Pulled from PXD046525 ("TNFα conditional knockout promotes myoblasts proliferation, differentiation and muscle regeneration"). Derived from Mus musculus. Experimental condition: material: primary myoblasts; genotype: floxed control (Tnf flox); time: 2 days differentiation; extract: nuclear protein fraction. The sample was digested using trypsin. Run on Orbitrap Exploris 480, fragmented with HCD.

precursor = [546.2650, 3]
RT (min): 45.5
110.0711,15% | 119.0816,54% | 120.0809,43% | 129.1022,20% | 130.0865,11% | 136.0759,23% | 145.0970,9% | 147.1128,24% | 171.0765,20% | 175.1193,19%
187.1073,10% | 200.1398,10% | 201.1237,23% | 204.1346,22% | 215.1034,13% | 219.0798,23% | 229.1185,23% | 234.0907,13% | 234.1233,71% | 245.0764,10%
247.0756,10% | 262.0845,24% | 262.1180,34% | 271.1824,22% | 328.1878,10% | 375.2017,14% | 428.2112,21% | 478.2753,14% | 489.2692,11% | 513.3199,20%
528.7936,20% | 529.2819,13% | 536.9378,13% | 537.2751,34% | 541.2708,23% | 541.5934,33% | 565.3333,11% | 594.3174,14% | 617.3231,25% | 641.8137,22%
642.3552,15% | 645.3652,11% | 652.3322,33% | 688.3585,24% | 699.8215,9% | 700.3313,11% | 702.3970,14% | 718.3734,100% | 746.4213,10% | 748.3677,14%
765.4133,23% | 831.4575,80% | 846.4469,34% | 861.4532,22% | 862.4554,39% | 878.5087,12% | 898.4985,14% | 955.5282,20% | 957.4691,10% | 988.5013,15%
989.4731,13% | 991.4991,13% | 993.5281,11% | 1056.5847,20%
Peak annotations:
ion	m/z
y1 +K	147.1128
y2 +G	204.1346
y5 +FTI	565.3333
y6 +H	702.3970
y8 +PV	898.4985
y9 +G	955.5282
y9 2+	478.2753
y10 +T	1056.5847
y10 2+	528.7936
y11 2+ +M	594.3174
y13 2+ +ST	688.3585
b2 +TC(+57.02)	262.0845
y1-H2O	129.1022
y1-NH3	130.0865
y2-NH3	187.1073
y4-NH3 2+	201.1237
a2	234.0907
imm(H)	110.0711
imm(F)	120.0809
ID: TC(+57.02)STMTGPVHFTIGK 99%
Mods: carbamidomethylation on C2
Molecular formula: C70H113N19O22S2
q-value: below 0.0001
From protein: Obscurin (Obscn, A2AAJ9)
Position in protein: 2873-2887
Measured neutral mass: 1635.773 Da
Order not fixed by the main ion series: T1-C2, S3-T4, P8-V9, F11-I13
Probably co-isolated: NFITAEELR (2+), giving y1 175.1193, b2 262.1180, b3 375.2017, y5 617.3231, y6 718.3734, y7 831.4575